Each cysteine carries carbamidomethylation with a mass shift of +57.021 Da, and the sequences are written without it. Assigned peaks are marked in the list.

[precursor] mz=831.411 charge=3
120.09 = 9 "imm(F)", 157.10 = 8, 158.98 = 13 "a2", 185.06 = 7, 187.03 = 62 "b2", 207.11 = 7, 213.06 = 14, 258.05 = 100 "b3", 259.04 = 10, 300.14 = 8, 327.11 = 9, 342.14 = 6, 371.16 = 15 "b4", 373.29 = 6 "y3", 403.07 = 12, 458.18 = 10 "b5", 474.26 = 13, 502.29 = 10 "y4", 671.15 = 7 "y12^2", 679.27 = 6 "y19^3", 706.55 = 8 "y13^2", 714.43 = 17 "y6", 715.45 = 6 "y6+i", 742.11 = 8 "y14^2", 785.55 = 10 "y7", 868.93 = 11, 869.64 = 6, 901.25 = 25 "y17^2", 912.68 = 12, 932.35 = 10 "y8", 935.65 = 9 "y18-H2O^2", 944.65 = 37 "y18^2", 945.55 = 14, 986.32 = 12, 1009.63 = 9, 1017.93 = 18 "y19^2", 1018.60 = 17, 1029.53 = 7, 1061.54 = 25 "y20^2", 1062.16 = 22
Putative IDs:
1) DAALSFSGNM(+15.99)AALGHTFAPDEILK: 0.99
Modified residues: oxidation on M10
Calculated monoisotopic mass: 2491.2053 Da
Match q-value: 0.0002
From protein: Ferritin-like domain-containing protein (N4G62_11010, A0ABU5LRJ0)
Measured neutral mass: 2491.211 Da

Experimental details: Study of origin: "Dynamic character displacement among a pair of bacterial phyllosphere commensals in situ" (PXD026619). Organisms in this study: Rhizobium sp. Leaf68 and Sphingomonas sp. Leaf257. Proteins were cut into peptides with trypsin. Peptides were fragmented with HCD and the spectra were recorded on Orbitrap Fusion. The fragment scans are low resolution (about ±0.5 m/z).